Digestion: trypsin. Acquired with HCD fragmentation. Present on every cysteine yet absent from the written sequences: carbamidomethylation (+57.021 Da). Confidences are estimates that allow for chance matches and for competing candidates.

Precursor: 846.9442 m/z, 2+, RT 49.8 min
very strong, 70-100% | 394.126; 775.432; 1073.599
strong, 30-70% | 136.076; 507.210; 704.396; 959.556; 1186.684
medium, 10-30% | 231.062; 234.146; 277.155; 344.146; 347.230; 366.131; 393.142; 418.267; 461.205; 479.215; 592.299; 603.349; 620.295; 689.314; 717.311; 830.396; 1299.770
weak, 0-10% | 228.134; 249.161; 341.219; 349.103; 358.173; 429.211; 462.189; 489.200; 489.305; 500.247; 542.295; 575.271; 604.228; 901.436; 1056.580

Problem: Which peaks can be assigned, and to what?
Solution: {"136.076": "immonium Y", "228.134": "internal-LN", "231.062": "b2", "234.146": "y2", "249.161": "internal-YL-CO", "277.155": "internal-YL", "341.219": "internal-LLN", "347.230": "y3", "358.173": "internal-AATN", "366.131": "a3", "394.126": "b3", "418.267": "y4", "479.215": "a4", "489.200": "b4-H2O", "489.305": "y5", "507.210": "b4", "592.299": "a5", "603.349": "y6", "620.295": "b5", "704.396": "y7", "717.311": "b6-NH3", "775.432": "y8", "830.396": "b7-NH3", "901.436": "b8-NH3", "959.556": "y10", "1056.580": "y11-NH3", "1073.599": "y11", "1186.684": "y12", "1299.770": "y13"}

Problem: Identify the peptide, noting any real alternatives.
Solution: N[Deamidated]DYLLNLAATNAAISK (prob. 99%)

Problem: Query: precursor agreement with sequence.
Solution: We calculate m/z 846.9438, so the error is +0.5 ppm.

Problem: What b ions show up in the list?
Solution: b2, b3, b4 and b5.